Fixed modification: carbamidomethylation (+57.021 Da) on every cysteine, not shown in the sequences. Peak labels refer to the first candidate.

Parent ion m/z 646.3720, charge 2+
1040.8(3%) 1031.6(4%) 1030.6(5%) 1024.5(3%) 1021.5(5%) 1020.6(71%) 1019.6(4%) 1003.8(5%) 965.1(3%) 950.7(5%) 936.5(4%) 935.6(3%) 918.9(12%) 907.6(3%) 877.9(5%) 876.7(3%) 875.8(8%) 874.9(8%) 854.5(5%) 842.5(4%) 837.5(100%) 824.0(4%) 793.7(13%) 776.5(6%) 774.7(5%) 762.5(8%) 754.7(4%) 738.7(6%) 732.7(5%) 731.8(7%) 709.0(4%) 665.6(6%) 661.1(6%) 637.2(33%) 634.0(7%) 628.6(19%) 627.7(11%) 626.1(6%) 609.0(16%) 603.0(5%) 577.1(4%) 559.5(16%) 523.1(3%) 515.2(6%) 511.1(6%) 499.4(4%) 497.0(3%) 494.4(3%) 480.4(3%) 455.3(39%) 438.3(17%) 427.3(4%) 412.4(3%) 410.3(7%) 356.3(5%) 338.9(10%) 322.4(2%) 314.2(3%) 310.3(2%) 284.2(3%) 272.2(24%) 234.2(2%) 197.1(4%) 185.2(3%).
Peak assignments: 837.5 (y8), 1020.6 (b10), 455.3 (b5), 637.2 (p-H2O²⁺), 272.2 (y3), 438.3 (b5-NH3), 793.7 (b8), 776.5 (b8-NH3), 950.7 (y9), 1021.5 (b10 13C), 427.3 (a5), 499.4 (y5), 907.6 (b9), 314.2 (a4)
Candidate sequences:
1. VGNALPLQNIPVG	0.99
PTMs: none
Calculated monoisotopic mass: 1290.7296 Da
Bond coverage: 5 of 12
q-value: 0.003
Protein match: Large ribosomal subunit protein uL2 (rplB, A6QJ89)
Protein positions: 126-138
Residues the ladder does not order: V1-A4, P6-Q8, P11-G13

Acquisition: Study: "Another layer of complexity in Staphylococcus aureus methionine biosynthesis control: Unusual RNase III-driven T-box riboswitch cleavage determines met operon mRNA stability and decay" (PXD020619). Species sampled: Staphylococcus aureus subsp. aureus str. Newman. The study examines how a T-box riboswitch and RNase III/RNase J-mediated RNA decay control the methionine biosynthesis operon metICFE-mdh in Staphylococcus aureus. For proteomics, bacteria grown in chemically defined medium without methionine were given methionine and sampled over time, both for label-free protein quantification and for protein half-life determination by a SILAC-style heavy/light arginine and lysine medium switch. Experimental condition: strain: Newman; material: cells; medium: chemically defined medium without methionine; treatment: methionine addition after methionine deprivation; dose: 10 mM methionine. Enzymatic digestion was performed using trypsin. Low-resolution MS/MS; allow 0.5 m/z on fragment masses.